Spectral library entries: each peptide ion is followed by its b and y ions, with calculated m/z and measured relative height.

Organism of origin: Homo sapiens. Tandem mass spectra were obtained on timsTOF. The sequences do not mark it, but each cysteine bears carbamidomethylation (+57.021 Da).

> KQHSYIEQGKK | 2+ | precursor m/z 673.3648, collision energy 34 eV
394.220   34 [b3]
481.252   86 [b4]
865.478   100 [y7]
886.442   22 [b7]
952.510   57 [y8]
1014.500   49 [b8]
1071.522   12 [b9]
1089.569   9 [y9]

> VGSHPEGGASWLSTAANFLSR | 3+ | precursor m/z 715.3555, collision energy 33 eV
244.129   73 [b3]
262.151   62 [y2]
375.235   55 [y3]
381.188   71 [b4]
440.201   40 [b10²⁺]
478.241   35 [b5]
522.303   50 [y4]
533.241   65 [b11²⁺]
540.296   54 [y10²⁺]
589.783   70 [b12²⁺]
607.283   39 [b6]
636.346   47 [y5]
683.823   63 [b14²⁺]
707.383   54 [y6]
719.341   85 [b15²⁺]
778.421   31 [y7]
792.363   31 [b9]
811.882   44 [b17²⁺]
879.396   66 [b10]
879.468   37 [y8]
885.416   78 [b18²⁺]
966.500   100 [y9]
1065.475   57 [b11]
1079.584   24 [y10]
1178.559   78 [b12]

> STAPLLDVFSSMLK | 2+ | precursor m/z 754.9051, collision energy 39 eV
391.237   37 [y3]
470.261   17 [b5]
478.269   34 [y4]
565.301   66 [y5]
712.370   7 [y6]
811.438   49 [y7]
926.465   100 [y8]
1039.549   30 [y9]
1152.633   70 [y10]
1249.686   38 [y11]

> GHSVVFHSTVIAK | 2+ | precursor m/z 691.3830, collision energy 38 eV
282.120   84 [b3]
480.257   58 [b5]
755.441   26 [y7]
902.509   100 [y8]
952.464   36 [b9]
1001.578   35 [y9]
1187.678   59 [y11]

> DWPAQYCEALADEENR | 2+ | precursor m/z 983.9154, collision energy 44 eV
289.162   12 [y2]
302.114   55 [b2]
399.166   69 [b3]
418.204   100 [y3]
470.203   55 [b4]
547.247   54 [y4]
598.262   66 [b5]
662.274   86 [y5]
733.311   24 [y6]
761.325   40 [b6]
846.395   67 [y7]
917.432   27 [y8]
921.356   44 [b7]
1046.475   91 [y9]
1050.399   55 [b8]
1121.436   50 [b9]
1206.505   83 [y10]
1234.520   37 [b10]
1369.569   79 [y11]
1497.627   29 [y12]
1568.665   37 [y13]

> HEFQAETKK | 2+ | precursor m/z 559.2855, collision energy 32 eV
376.255   63 [y3]
414.177   100 [b3]
576.335   96 [y5]
613.273   51 [b5]
704.394   41 [y6]
742.315   37 [b6]
843.363   86 [b7]
851.462   82 [y7]
980.505   54 [y8]

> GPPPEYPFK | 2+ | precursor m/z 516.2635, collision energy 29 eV
391.234   81 [y3]
554.297   96 [y4]
641.293   42 [b6]
780.393   62 [y6]
877.445   100 [y7]

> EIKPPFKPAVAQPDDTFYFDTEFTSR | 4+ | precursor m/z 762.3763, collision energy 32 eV
371.229   65 [b3]
510.267   68 [y4]
639.310   38 [y5]
740.357   38 [y6]
855.384   15 [y7]
867.957   80 [b16²⁺]
937.551   38 [b8]
941.491   70 [b17²⁺]
1002.453   100 [y8]
1008.588   48 [b9]
1023.023   82 [b18²⁺]
1165.516   38 [y9]

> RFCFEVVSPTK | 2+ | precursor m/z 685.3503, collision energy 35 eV
248.160   100 [y2]
345.213   53 [y3]
432.245   58 [y4]
531.314   50 [y5]
611.276   50 [b4]
740.318   28 [b5]
839.387   33 [b6]
938.455   81 [b7]
1025.487   16 [b8]
1213.592   47 [y10]
1223.588   55 [b10]

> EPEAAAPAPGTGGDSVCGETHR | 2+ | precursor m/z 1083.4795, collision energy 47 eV
427.182   35 [b4]
498.219   28 [b5]
542.268   60 [y4]
569.257   100 [b6]
599.290   20 [y5]
737.346   59 [b8]
834.399   47 [b9]
945.421   28 [y8]

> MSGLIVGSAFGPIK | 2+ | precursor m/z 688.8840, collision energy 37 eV
276.101   28 [b3]
357.250   26 [y3]
389.185   13 [b4]
414.271   49 [y4]
502.269   27 [b5]
561.340   17 [y5]
601.338   21 [b6]
632.377   10 [y6]
719.409   15 [y7]
776.430   78 [y8]
875.499   100 [y9]
988.583   53 [y10]
1101.667   15 [y11]
1158.688   10 [y12]
1245.720   14 [y13]

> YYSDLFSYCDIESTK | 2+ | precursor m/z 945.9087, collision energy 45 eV
327.134   47 [b2]
335.193   57 [y3]
464.235   47 [y4]
529.193   100 [b4]
577.319   72 [y5]
642.277   93 [b5]
692.346   28 [y6]
789.345   19 [b6]
852.377   46 [y7]
1015.440   32 [y8]
1102.472   51 [y9]
1249.541   25 [y10]
1477.651   25 [y12]

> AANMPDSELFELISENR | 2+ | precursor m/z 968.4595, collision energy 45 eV
257.124   75 [b3]
289.162   62 [y2]
388.165   33 [b4]
418.204   79 [y3]
505.237   75 [y4]
600.245   77 [b6]
618.321   31 [y5]
731.405   81 [y6]
816.319   52 [b8]
860.447   85 [y7]
929.403   43 [b9]
1007.516   100 [y8]
1120.600   17 [y9]
1249.642   61 [y10]
1451.701   71 [y12]
1548.754   51 [y13]